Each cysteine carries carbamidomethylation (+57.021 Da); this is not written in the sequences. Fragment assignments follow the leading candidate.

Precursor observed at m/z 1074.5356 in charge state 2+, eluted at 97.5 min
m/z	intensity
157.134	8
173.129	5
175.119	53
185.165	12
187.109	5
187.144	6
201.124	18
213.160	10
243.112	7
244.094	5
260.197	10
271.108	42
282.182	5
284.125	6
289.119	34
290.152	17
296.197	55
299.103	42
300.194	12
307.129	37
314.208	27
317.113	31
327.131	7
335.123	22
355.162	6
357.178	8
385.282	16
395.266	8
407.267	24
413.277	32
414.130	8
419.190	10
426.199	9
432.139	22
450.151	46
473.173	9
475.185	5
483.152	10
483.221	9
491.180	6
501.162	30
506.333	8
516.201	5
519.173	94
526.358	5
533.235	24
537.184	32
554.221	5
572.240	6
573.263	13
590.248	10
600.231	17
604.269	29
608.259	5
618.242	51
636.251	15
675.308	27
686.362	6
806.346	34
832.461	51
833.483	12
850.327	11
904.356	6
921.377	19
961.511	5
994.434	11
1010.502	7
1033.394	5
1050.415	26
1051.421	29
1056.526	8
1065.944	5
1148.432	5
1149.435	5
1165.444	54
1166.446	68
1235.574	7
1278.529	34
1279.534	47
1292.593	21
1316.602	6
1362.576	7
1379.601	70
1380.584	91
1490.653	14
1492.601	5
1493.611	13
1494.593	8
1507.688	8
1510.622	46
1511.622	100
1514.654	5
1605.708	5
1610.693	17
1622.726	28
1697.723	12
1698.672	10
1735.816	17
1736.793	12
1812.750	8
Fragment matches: 173.129 is a2+, 201.124 is b2+, 260.197 is y2+, 282.182 is int. SIV-H2O, 296.197 is b3-H2O+, 300.194 is int. SIV, 314.208 is b3+, 327.131 is int. PND, 357.178 is int. IDQ, 385.282 is a4+, 395.266 is b4-H2O+, 407.267 is y3+, 413.277 is b4+, 426.199 is int. PNDV, 506.333 is y4+, 526.358 is b5+, 832.461 is y7+, 961.511 is y8+, 1235.574 is y10+, 1292.593 is y11+, 1316.602 is b12+, 1490.653 is y13-NH3+, 1507.688 is y13+, 1605.708 is y14-NH3+, 1622.726 is y14+, 1735.816 is y15+
Rank 1: ISIVIDQSGCNEPNDVFIK
Probability: 99%
Formula: C93H150N24O32S
Mass error: -0.1 ppm
Share of listed intensity explained: 20%
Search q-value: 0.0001
Order not shown by the fragments: I1-S2, Q7-S8, C10-N11, P13-D15, I18-K19

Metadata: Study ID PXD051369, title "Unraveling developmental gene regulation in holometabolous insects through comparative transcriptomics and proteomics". Species: Bombyx mori. The sample: material: whole animal; time: egg, freshly laid (white); stage: egg. The proteins had been digested by trypsin. Peptides were fragmented with HCD and the spectra were recorded on Orbitrap Exploris 480.